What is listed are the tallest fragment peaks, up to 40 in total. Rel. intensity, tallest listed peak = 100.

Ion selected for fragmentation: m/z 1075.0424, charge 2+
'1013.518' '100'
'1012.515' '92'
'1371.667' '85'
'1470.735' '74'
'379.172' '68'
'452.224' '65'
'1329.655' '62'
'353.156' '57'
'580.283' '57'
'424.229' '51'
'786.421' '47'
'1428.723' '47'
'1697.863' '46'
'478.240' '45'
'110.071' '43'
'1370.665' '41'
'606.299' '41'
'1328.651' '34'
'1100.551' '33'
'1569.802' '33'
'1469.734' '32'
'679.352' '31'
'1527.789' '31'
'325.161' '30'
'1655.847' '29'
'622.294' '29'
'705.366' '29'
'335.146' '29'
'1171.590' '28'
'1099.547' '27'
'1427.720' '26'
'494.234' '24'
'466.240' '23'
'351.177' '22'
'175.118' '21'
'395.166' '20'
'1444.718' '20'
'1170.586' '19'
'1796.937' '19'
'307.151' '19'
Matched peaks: no ion series assigned
Putative IDs: unknown
Observed mass: 2148.070 Da

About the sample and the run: The sample comes from Prevotella intermedia ATCC 25611 = DSM 20706. The sample: strain: ATCC 25611; medium: brain-heart infusion and tryptic soy broth with hemin, vitamin K and cysteine; time: 24 h growth. Enzymatic digestion was performed using trypsin. Spectra were acquired on Orbitrap Fusion Lumos.